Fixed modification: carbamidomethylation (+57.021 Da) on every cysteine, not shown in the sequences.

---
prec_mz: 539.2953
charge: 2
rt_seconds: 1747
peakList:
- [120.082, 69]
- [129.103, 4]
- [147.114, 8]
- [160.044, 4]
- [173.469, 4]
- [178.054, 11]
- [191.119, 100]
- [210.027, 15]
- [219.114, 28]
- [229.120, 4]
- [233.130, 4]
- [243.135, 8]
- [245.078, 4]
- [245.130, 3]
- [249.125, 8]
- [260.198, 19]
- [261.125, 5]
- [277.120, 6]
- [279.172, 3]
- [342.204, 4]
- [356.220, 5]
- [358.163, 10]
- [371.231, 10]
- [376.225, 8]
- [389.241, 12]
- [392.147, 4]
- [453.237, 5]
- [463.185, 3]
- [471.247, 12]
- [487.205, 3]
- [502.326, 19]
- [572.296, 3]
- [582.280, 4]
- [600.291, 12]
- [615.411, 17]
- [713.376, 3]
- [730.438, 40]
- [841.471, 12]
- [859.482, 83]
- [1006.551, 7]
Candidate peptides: {"AFEDILELK": "confident, 99%"}
Mods: none; Formula: C50H80N10O16; Calculated mass: 1076.5754 Da; Precursor error: +0.6 ppm; Intensity explained: 85%; Bond coverage: 8 of 8
Annotated peaks: 147.114 is y1; 260.198 is y2; 389.241 is y3; 502.326 is y4; 615.411 is y5; 730.438 is y6; 859.482 is y7; 1006.551 is y8; 219.114 is b2; 463.185 is b4; 129.103 is y1-18; 371.231 is y3-18; 841.471 is y7-18; 191.119 is a2; 229.120 is int DI; 243.135 is int LE; 245.078 is int ED; 249.125 is int FE-28; 277.120 is int FE; 342.204 is int DIL; 356.220 is int ILE; 358.163 is int EDI; 392.147 is int FED; 471.247 is int EDIL; 120.082 is imm(F)

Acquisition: The sample was sourced from Candidatus Kuenenia stuttgartensis. Cell extract of the anammox bacterium Kuenenia stuttgartiensis strain CSTR1 was separated by size exclusion chromatography into 0.5 mL fractions. Each fraction and the crude extract were analysed by shotgun proteomics to map protein elution profiles. Recorded for this sample: run type: fraction series; strain: CSTR1; material: cell extract; extract: size exclusion fraction F4 (0.5 mL); fraction: F4. The digest was prepared with trypsin. Instrument: Orbitrap Fusion; fragmentation: HCD.